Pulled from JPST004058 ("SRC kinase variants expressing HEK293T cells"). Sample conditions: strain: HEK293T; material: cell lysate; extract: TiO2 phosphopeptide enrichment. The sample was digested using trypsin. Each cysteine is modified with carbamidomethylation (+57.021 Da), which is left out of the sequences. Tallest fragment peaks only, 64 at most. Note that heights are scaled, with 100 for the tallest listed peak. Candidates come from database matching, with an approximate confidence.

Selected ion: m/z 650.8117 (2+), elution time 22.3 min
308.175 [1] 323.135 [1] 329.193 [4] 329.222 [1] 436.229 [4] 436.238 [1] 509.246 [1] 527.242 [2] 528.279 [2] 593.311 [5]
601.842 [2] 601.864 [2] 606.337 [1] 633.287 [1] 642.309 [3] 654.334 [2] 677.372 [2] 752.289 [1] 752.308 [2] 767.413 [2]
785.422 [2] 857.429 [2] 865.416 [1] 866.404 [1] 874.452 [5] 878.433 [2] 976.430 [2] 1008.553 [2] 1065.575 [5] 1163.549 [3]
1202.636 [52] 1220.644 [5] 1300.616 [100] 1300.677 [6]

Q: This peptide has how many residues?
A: A total of 12 residues.

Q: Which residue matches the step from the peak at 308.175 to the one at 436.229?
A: Taking the difference yields 128.054, in agreement with glutamine (Q), residue mass 128.059.

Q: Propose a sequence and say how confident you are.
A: {"HGLQLGAQS(+79.97)PGR": "secure"}

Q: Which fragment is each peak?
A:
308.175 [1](b3) 323.135 [1](none) 329.193 [4](y3) 329.222 [1](none) 436.229 [4](b4) 436.238 [1](none) 509.246 [1](none) 527.242 [2](none) 528.279 [2](none) 593.311 [5](none)
601.842 [2](none) 601.864 [2](none) 606.337 [1](b6) 633.287 [1](none) 642.309 [3](none) 654.334 [2](y7-H3PO4) 677.372 [2](b7) 752.289 [1](none) 752.308 [2](y7) 767.413 [2](y8-H3PO4)
785.422 [2](none) 857.429 [2](none) 865.416 [1](none) 866.404 [1](none) 874.452 [5](b9-H3PO4) 878.433 [2](none) 976.430 [2](y9-NH3) 1008.553 [2](y10-H3PO4) 1065.575 [5](y11-H3PO4) 1163.549 [3](y11)
1202.636 [52](none) 1220.644 [5](none) 1300.616 [100](precursor) 1300.677 [6](none)

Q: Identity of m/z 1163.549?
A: The ion y11 gives the peak at m/z 1163.549; it corresponds to the last 11 residues (GLQLGAQSPGR), charge 1+.